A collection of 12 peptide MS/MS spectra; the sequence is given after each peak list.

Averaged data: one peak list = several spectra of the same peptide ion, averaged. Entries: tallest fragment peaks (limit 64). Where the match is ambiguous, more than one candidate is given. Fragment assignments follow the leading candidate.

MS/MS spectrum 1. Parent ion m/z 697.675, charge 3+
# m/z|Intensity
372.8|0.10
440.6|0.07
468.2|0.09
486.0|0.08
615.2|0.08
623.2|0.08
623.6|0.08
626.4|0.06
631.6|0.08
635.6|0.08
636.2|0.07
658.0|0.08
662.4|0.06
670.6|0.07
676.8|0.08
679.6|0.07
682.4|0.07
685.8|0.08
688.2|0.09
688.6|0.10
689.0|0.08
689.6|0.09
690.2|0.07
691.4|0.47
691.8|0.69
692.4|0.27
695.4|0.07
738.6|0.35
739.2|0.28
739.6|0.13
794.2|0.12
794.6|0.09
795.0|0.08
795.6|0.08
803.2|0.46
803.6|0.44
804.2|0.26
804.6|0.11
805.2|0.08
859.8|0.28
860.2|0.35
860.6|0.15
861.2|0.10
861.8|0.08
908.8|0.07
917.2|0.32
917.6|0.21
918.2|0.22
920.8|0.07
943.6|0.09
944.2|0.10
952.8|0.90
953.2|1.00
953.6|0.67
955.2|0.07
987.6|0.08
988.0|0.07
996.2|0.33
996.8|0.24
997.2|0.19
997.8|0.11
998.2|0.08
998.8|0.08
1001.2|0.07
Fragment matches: 688.6 = y12++, 803.2 = y14++, 860.2 = y15++, 917.2 = y16++, 953.2 = y17++, 996.2 = y18++, 682.4 = b13++, 468.2 = b5-H2O, 615.2 = y5 or b6, 738.6 = y13++ or b14++, 691.8 = p-H2O+++
Best match: VSADLETIQM[Oxidation]TASLAMHEK [probable, 95%]; else VSADLETIQMTASLAM[Oxidation]HEK [outside chance, 5%]
Calculated mass: 2090.0024 Da | Matched intensity: 33%

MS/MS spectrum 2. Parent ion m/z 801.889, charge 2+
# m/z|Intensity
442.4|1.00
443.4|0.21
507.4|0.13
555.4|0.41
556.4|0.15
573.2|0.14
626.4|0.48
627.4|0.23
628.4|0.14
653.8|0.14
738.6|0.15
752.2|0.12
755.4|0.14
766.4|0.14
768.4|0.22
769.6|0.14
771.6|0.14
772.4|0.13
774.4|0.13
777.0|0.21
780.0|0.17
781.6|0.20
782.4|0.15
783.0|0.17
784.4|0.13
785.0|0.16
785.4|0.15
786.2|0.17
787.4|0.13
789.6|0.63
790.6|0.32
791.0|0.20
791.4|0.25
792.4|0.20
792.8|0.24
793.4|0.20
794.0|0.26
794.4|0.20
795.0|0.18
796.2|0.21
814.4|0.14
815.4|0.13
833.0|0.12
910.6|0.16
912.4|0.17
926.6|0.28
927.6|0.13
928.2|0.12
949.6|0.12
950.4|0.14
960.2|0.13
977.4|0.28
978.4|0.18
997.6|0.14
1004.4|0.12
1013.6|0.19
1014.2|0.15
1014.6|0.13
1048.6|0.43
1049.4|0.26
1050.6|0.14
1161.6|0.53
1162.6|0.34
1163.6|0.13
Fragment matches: 442.4 = y4, 555.4 = y5, 626.4 = y6, 789.6 = y7, 926.6 = y8, 1013.6 = y9, 814.4 = b6, 977.4 = b7, 1048.6 = b8, 1161.6 = b9, 573.2 = b4-NH3, 443.4 = y4 isotope, 556.4 = y5 isotope, 627.4 = y6 isotope, 790.6 = y7 isotope, 927.6 = y8 isotope, 978.4 = b7 isotope, 1049.4 = b8 isotope, 1162.6 = b9 isotope
Best match: Q[Gln->pyro-Glu]WYESHYALPLGR [secure, 99%]
Calculated mass: 1601.7627 Da | Matched intensity: 47% | Species: Danio rerio

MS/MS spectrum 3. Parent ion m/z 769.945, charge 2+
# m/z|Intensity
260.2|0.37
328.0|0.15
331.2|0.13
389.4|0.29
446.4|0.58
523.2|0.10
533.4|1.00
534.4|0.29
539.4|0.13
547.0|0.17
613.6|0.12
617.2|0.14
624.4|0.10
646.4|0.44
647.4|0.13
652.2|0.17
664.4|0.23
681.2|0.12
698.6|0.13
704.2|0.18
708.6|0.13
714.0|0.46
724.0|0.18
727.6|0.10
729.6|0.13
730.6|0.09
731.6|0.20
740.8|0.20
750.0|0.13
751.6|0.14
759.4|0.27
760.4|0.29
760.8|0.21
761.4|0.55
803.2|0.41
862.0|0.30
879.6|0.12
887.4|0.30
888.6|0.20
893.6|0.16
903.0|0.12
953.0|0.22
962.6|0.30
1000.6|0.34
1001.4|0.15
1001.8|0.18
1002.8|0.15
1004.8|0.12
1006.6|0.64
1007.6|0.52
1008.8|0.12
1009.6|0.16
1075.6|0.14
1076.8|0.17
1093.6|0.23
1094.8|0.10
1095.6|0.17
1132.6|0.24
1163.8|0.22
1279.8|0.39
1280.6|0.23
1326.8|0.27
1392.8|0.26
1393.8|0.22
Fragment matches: 260.2 = y2, 389.4 = y3, 446.4 = y4, 533.4 = y5, 646.4 = y6, 759.4 = y7, 887.4 = y8, 1000.6 = y9, 1163.8 = y10, 1326.8 = y11, 539.4 = b4, 652.2 = b5, 893.6 = b7, 1006.6 = b8, 1093.6 = b9, 1279.8 = b11, 1392.8 = b12, 1075.6 = b9-H2O, 1132.6 = b10-H2O, 624.4 = a5, 761.4 = p-H2O++, 534.4 = y5 isotope, 647.4 = y6 isotope, 888.6 = y8 isotope, 1001.4 = y9 isotope, 1007.6 = b8 isotope, 1393.8 = b12 isotope
Best match: VLYYLQILSGELK [secure, 99%]
Calculated mass: 1537.8756 Da | Matched intensity: 57%

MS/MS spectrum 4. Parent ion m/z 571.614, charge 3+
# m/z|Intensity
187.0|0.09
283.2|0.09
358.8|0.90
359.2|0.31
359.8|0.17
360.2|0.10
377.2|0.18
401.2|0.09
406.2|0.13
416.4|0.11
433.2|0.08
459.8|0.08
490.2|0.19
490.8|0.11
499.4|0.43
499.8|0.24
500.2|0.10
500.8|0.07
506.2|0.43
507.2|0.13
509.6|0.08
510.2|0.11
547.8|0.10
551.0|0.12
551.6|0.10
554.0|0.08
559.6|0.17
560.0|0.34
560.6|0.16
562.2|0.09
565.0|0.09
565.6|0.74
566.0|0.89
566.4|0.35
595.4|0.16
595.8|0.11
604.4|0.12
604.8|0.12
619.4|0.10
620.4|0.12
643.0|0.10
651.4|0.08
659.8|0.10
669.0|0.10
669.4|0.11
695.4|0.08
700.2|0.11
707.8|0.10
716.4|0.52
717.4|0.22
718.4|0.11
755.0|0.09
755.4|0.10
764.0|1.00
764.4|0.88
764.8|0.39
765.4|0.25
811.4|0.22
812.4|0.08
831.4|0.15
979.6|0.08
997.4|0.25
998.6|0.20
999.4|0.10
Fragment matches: 377.2 = y3, 506.2 = y4, 619.4 = y5, 716.4 = y6, 358.8 = y6++, 831.4 = y7, 416.4 = y7++, 459.8 = y8++, 510.2 = y9++, 643.0 = y12++, 707.8 = y13++, 764.0 = y14++, 997.4 = b10, 499.4 = b10++, 547.8 = b11++, 604.4 = b12++, 669.0 = b13++, 359.2 = y3-H2O, 490.2 = b10-H2O++, 595.4 = b12-H2O++, 659.8 = b13-H2O++, 695.4 = b14-H2O++, 401.2 = a4, 566.0 = p-H2O+++, 507.2 = y4 isotope, 717.4 = y6 isotope, 998.6 = b10 isotope
Best match: SVLEHAGTSDPIEAMR [secure, 99%]
Calculated mass: 1711.8199 Da | Matched intensity: 53% | Species: Danio rerio

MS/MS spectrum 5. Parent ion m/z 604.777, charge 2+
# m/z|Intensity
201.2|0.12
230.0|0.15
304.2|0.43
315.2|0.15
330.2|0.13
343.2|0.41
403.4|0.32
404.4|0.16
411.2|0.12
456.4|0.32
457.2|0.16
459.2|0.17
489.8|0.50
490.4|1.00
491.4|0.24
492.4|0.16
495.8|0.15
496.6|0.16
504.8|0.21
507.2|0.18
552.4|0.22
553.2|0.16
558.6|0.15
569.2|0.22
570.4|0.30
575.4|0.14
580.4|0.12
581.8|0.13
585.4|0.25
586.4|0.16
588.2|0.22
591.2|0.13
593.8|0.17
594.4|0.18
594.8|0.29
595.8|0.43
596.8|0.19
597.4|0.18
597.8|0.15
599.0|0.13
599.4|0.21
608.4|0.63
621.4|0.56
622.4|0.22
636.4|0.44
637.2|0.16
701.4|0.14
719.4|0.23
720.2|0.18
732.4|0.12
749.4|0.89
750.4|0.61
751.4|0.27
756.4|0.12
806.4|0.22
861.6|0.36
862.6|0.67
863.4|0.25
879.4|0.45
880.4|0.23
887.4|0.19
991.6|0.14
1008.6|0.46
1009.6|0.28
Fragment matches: 304.2 = y2, 403.4 = y3, 490.4 = y4, 621.4 = y5, 750.4 = y6, 879.4 = y7, 1008.6 = y8, 504.8 = y8++, 201.2 = b2, 330.2 = b3, 459.2 = b4, 588.2 = b5, 719.4 = b6, 806.4 = b7, 732.4 = y6-H2O, 570.4 = b5-H2O, 701.4 = b6-H2O, 887.4 = b8-H2O, 595.8 = p-H2O++, 491.4 = y4 isotope, 622.4 = y5 isotope, 751.4 = y6 isotope, 880.4 = y7 isotope, 1009.6 = y8 isotope
Best match: SLEEEMSVER [secure, 99%]
Calculated mass: 1207.5391 Da | Matched intensity: 44%

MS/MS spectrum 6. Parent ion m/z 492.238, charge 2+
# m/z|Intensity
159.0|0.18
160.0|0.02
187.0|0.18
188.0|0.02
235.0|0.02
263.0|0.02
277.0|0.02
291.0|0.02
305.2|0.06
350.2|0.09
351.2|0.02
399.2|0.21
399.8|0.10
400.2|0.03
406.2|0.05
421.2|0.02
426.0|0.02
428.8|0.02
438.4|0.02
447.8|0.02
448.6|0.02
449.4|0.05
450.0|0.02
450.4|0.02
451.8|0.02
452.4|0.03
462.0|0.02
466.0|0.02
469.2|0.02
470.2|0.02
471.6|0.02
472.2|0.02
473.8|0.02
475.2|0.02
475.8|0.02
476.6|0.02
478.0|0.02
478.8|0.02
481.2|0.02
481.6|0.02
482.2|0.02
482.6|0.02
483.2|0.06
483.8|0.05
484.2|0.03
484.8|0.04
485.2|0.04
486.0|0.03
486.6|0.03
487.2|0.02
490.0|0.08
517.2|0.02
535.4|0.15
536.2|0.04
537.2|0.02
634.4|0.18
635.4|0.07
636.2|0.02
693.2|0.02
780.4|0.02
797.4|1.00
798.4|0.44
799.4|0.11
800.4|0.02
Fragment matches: 406.2 = y4, 535.4 = y5, 634.4 = y6, 797.4 = y7, 399.2 = y7++, 187.0 = b2, 350.2 = b3, 449.4 = b4, 159.0 = a2, 351.2 = b3 isotope, 635.4 = y6 isotope, 798.4 = y7 isotope
Best match: SVYVEDSGK [secure, 99%]
Calculated mass: 982.4607 Da | Matched intensity: 64%

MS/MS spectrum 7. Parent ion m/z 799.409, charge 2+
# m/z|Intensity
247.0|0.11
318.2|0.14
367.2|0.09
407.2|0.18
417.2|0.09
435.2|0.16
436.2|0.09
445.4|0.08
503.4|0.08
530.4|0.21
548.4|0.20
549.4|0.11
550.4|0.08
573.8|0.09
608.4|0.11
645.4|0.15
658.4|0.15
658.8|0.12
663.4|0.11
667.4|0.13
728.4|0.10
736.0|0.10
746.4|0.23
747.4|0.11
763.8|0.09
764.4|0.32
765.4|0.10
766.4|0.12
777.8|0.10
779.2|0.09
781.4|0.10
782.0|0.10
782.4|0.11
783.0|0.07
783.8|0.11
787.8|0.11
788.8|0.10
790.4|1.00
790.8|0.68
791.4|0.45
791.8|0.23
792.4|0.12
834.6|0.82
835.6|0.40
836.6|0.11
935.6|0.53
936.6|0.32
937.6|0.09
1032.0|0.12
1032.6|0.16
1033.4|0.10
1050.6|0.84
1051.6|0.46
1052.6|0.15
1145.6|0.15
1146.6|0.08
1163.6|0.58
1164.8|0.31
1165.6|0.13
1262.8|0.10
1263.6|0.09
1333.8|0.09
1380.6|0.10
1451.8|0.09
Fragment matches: 445.4 = y4, 608.4 = y5, 834.6 = y7, 935.6 = y8, 1050.6 = y9, 1163.6 = y10, 1262.8 = y11, 1333.8 = y12, 667.4 = y12++, 435.2 = b4, 548.4 = b5, 663.4 = b6, 764.4 = b7, 1380.6 = b12, 1451.8 = b13, 1032.6 = y9-H2O, 1145.6 = y10-H2O, 318.2 = b3-H2O, 417.2 = b4-H2O, 530.4 = b5-H2O, 645.4 = b6-H2O, 746.4 = b7-H2O, 407.2 = a4, 790.4 = p-H2O++, 747.4 = b7-H2O isotope, 765.4 = b7 isotope, 835.6 = y7 isotope, 936.6 = y8 isotope, 1033.4 = y9-H2O isotope, 1051.6 = y9 isotope
Best match: YTAVLDTPEYQVAK [secure, 99%]
Calculated mass: 1596.8035 Da | Matched intensity: 63%

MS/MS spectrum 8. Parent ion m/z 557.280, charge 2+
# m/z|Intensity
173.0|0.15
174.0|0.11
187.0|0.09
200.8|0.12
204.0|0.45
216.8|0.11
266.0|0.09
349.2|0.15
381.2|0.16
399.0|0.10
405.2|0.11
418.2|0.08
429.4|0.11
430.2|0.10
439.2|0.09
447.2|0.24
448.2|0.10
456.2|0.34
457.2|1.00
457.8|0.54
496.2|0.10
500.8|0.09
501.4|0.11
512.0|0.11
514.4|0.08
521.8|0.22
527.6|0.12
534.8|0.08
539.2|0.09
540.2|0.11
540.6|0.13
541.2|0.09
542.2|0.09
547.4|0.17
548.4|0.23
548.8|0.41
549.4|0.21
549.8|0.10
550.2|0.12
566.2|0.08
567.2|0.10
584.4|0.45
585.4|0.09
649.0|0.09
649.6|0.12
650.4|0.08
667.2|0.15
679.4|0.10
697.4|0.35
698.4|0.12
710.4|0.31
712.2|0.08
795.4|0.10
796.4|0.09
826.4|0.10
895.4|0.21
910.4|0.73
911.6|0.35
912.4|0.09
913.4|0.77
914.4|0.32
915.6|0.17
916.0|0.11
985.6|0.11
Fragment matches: 204.0 = y2, 447.2 = y4, 584.4 = y5, 697.4 = y6, 349.2 = y6++, 826.4 = y7, 913.4 = y8, 457.2 = y8++, 667.2 = b6, 795.4 = b7, 910.4 = b8, 566.2 = y5-H2O, 567.2 = y5-NH3, 895.4 = y8-H2O, 173.0 = a2, 548.4 = p-H2O++, 585.4 = y5 isotope, 698.4 = y6 isotope, 911.6 = b8 isotope, 914.4 = y8 isotope
Best match: SISEIHQDGK [secure, 99%]
Calculated mass: 1112.5462 Da | Matched intensity: 50% | Species: Danio rerio

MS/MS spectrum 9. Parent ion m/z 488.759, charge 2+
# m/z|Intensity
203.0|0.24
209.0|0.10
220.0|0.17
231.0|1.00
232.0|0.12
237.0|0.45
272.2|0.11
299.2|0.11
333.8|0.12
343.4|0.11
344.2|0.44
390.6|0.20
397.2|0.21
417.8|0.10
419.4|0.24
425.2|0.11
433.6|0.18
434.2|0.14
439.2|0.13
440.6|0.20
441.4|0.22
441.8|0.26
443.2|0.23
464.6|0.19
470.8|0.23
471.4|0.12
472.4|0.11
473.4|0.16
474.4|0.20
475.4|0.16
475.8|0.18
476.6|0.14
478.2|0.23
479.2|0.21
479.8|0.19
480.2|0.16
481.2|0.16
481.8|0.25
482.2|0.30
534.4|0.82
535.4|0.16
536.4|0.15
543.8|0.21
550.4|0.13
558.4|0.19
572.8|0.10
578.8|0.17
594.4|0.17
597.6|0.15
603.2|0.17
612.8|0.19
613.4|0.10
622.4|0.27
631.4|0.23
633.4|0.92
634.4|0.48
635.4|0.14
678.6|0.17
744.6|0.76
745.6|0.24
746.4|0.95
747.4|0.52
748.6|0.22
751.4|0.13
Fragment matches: 272.2 = y2, 419.4 = y3, 534.4 = y4, 633.4 = y5, 746.4 = y6, 231.0 = b2, 344.2 = b3, 443.2 = b4, 558.4 = b5, 425.2 = b4-H2O, 203.0 = a2, 479.8 = p-H2O++, 535.4 = y4 isotope, 634.4 = y5 isotope, 747.4 = y6 isotope
Best match: TEIVDFPR [secure, 98%]
Calculated mass: 975.5025 Da | Matched intensity: 41%

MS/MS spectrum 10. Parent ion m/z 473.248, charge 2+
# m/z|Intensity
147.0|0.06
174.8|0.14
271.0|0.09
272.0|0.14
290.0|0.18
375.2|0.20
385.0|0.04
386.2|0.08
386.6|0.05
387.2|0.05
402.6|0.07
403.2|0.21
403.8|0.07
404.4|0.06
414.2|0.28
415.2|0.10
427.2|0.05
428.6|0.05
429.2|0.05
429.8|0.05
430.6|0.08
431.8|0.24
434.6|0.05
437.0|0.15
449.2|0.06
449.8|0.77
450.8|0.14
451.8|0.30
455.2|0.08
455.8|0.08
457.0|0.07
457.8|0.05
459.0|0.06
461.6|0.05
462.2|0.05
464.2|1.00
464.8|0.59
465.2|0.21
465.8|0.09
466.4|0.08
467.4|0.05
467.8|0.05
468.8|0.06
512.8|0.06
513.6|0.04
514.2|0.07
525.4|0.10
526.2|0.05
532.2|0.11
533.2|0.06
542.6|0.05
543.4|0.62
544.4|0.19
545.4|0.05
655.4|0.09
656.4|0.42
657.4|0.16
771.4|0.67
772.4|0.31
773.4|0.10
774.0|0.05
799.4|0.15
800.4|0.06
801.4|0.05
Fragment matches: 414.2 = y4, 543.4 = y5, 656.4 = y6, 771.4 = y7, 290.0 = b3, 403.2 = b4, 532.2 = b5, 799.4 = b8, 514.2 = b5-H2O, 375.2 = a4, 272.0 = b3-H2O or y5++, 464.2 = p-H2O++, 415.2 = y4 isotope, 533.2 = b5 isotope, 544.4 = y5 isotope, 657.4 = y6 isotope, 772.4 = y7 isotope, 800.4 = b8 isotope
Best match: SSDIEPAVK [secure, 99%]
Calculated mass: 944.4815 Da | Matched intensity: 50%

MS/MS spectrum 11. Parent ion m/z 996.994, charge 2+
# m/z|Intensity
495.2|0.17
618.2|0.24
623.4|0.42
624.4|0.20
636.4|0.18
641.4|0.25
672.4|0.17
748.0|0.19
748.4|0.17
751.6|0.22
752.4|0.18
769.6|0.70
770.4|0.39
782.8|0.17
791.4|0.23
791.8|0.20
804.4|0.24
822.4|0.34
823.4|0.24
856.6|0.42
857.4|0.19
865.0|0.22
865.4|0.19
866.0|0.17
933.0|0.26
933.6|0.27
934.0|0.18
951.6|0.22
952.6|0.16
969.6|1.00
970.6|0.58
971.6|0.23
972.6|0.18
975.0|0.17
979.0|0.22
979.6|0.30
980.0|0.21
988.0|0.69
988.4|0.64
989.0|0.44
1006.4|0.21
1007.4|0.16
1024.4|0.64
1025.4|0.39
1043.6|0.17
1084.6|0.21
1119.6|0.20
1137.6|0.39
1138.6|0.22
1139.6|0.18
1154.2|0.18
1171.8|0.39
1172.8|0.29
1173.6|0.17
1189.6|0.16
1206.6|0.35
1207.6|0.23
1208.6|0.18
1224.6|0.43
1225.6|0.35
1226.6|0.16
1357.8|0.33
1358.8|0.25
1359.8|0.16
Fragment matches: 672.4 = y7, 769.6 = y8, 856.6 = y9, 969.6 = y10, 1084.6 = y11, 1171.8 = y12, 1357.8 = y13, 748.0 = y14++, 865.0 = y16++, 636.4 = b5, 822.4 = b6, 1024.4 = b8, 1137.6 = b9, 1224.6 = b10, 951.6 = y10-H2O, 804.4 = b6-H2O, 1006.4 = b8-H2O, 1119.6 = b9-H2O, 1206.6 = b10-H2O, 988.0 = p-H2O++, 770.4 = y8 isotope, 857.4 = y9 isotope, 970.6 = y10 isotope, 1007.4 = b8-H2O isotope, 1025.4 = b8 isotope, 1138.6 = b9 isotope, 1172.8 = y12 isotope, 1207.6 = b10-H2O isotope, 1225.6 = b10 isotope, 1358.8 = y13 isotope
Best match: TYFSHWSDLSPGSGPVKK [secure, 99%]
Calculated mass: 1991.9741 Da | Matched intensity: 58%

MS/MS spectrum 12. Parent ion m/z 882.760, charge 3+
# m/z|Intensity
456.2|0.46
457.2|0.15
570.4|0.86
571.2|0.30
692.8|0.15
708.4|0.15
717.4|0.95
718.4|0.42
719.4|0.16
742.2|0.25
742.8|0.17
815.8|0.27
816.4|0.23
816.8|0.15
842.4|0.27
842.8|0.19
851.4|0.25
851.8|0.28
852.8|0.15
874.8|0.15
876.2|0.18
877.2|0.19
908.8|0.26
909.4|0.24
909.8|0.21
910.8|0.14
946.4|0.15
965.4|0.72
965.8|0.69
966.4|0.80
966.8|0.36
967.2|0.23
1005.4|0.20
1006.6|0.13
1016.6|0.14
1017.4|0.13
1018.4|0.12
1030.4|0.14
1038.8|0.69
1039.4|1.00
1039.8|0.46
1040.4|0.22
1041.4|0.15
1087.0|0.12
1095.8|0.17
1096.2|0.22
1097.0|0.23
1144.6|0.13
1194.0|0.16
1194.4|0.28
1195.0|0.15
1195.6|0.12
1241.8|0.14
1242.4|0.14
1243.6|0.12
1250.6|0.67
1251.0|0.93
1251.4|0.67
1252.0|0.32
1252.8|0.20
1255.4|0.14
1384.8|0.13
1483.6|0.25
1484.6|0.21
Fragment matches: 456.2 = y4, 570.4 = y5, 717.4 = y6, 1016.6 = y9, 876.2 = b9, 1005.4 = b10, 1255.4 = b12, 692.8 = b13++, 1483.6 = b14, 742.2 = b14++, 815.8 = b15++, 851.8 = b16++, 908.8 = b17++, 965.4 = b18++, 1039.4 = b19++, 1096.2 = b20++, 1144.6 = b21++, 1194.0 = b22++, 1251.0 = b23++, 842.4 = b16-H2O++, 1087.0 = b20-H2O++, 1241.8 = b23-H2O++, 457.2 = y4 isotope, 718.4 = y6 isotope, 1006.6 = b10 isotope, 1484.6 = b14 isotope
Best match: TVGM[Oxidation]VAGDEESYEVFADIFNPVIK [probable, 90%]
Calculated mass: 2645.2571 Da | Matched intensity: 47%

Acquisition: In terms of species, the sample is from Danio rerio. Fragment ions were generated by CID. The fragment scans are low resolution (about ±0.5 m/z).